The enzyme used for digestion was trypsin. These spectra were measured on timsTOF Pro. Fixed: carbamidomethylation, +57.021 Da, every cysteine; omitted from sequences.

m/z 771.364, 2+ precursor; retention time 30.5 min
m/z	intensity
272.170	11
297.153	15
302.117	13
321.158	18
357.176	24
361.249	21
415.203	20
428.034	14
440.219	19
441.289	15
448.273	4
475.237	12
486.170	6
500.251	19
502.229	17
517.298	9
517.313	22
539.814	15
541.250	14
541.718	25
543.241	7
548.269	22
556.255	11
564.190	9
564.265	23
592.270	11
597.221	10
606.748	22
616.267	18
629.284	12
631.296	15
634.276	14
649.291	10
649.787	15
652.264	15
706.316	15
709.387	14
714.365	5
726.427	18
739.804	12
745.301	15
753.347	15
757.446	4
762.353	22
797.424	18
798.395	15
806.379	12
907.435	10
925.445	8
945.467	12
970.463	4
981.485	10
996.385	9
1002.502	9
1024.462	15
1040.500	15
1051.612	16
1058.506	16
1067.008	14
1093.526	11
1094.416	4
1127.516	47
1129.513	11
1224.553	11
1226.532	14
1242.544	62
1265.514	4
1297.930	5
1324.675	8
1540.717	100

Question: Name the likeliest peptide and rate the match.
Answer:
1. LWN(+0.98)SDQGYESTLK (0.99)

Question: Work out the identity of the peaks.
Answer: 272.170 -> a2; 361.249 -> y3; 415.203 -> b3; 448.273 -> y4; 502.229 -> b4; 564.265 -> y10^2+; 706.316 -> y12-NH3^2+; 745.301 -> b6; 762.353 -> precursor-H2O^2+; 907.435 -> y8-H2O; 925.445 -> y8; 1040.500 -> y9; 1127.516 -> y10; 1224.553 -> y11-H2O; 1242.544 -> y11; 1265.514 -> b11-NH3

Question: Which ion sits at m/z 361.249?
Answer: The peak at m/z 361.249 is y3: the last 3 residues (TLK), charge 1+.

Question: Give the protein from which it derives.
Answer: Oxidoreductase, aldo/keto reductase family (BruAb2_0178, Q579R2), residues 76 to 88.

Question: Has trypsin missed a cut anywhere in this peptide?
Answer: No.